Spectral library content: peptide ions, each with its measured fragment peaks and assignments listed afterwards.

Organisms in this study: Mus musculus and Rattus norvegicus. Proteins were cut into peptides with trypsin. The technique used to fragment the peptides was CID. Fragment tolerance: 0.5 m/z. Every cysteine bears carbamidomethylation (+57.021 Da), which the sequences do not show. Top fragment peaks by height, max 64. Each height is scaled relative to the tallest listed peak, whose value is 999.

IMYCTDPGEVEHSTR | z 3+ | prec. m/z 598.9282
> m/z 169.09 intensidad 11
> m/z 217.07 intensidad 34 [a2]
> m/z 245.08 intensidad 16
> m/z 324.09 intensidad 21
> m/z 363.16 intensidad 16 [y3]
> m/z 377.14 intensidad 10
> m/z 481.36 intensidad 19
> m/z 500.27 intensidad 14 [y4]
> m/z 506.33 intensidad 219 [y9^2]
> m/z 517.56 intensidad 171 [y13^3]
> m/z 540.14 intensidad 62 [a4]
> m/z 549.75 intensidad 26
> m/z 558.77 intensidad 999
> m/z 559.68 intensidad 19
> m/z 561.25 intensidad 29 [y14^3]
> m/z 563.80 intensidad 36 [y10^2]
> m/z 568.16 intensidad 11
> m/z 605.41 intensidad 14
> m/z 614.33 intensidad 69 [y11^2]
> m/z 629.35 intensidad 17 [y5]
> m/z 685.54 intensidad 23 [y12-18^2]
> m/z 694.27 intensidad 126 [y12^2]
> m/z 694.97 intensidad 24
> m/z 721.35 intensidad 11
> m/z 766.92 intensidad 39 [y13-18^2]
> m/z 775.86 intensidad 854 [y13^2]
> m/z 776.90 intensidad 12
> m/z 784.35 intensidad 27 [b6]
> m/z 841.37 intensidad 79 [y14^2]
> m/z 1011.50 intensidad 83 [y9]
Match probability: 99%